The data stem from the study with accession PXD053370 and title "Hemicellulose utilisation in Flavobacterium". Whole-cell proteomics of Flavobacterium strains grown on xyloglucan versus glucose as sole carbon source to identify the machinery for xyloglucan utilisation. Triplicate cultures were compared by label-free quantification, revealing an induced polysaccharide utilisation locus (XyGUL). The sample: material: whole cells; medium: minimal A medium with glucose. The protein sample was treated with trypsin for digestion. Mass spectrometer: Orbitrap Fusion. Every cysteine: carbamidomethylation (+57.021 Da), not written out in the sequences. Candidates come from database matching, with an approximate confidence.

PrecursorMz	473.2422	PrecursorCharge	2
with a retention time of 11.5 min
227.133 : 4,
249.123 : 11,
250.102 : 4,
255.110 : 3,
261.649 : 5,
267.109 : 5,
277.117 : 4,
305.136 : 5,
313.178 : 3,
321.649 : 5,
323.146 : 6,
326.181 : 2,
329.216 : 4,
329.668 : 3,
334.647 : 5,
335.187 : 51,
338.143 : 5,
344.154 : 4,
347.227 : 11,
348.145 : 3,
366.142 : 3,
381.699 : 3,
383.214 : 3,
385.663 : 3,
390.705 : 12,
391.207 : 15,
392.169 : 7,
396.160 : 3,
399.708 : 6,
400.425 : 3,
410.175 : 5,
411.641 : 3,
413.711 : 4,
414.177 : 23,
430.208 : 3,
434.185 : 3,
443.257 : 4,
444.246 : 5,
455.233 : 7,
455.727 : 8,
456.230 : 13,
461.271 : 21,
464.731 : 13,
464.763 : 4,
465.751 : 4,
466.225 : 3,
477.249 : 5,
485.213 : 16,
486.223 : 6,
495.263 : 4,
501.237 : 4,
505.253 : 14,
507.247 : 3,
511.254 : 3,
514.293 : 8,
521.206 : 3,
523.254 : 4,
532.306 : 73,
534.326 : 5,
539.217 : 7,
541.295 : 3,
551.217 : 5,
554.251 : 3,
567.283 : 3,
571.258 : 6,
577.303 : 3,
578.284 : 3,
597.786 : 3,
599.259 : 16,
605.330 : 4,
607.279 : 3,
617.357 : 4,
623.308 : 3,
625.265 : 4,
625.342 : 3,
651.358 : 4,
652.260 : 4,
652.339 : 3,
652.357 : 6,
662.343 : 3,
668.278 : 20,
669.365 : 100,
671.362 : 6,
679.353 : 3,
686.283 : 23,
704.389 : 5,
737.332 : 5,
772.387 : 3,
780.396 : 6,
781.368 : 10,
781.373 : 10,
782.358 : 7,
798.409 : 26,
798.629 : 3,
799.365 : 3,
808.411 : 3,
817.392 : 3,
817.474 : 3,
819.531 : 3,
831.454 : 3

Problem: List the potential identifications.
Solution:
1) FEHANSLK - 99%

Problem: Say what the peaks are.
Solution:
249.12 a2
267.11 int. EH
277.12 b2
323.15 int. HAN
326.18 y6-H2O 2+
329.22 y3-H2O
334.65 b6-H2O 2+
335.19 y6 2+
338.14 int. EHA
347.23 y3
390.71 y7-H2O 2+
396.16 b3-H2O
399.71 y7 2+
410.18 int. HANS
414.18 b3
443.26 y4-H2O
444.25 y4-NH3
461.27 y4
464.73 p-NH3 2+
485.21 b4
514.29 y5-H2O
532.31 y5
571.26 a5
599.26 b5
651.36 y6-H2O
652.34 y6-NH3
668.28 b6-H2O
669.37 y6
686.28 b6
780.40 y7-H2O
781.37 b7-H2O
781.37 y7-NH3
798.41 y7
799.37 b7

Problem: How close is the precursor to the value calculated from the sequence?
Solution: Referenced to the computed m/z of 473.2431, the error is -1.8 ppm.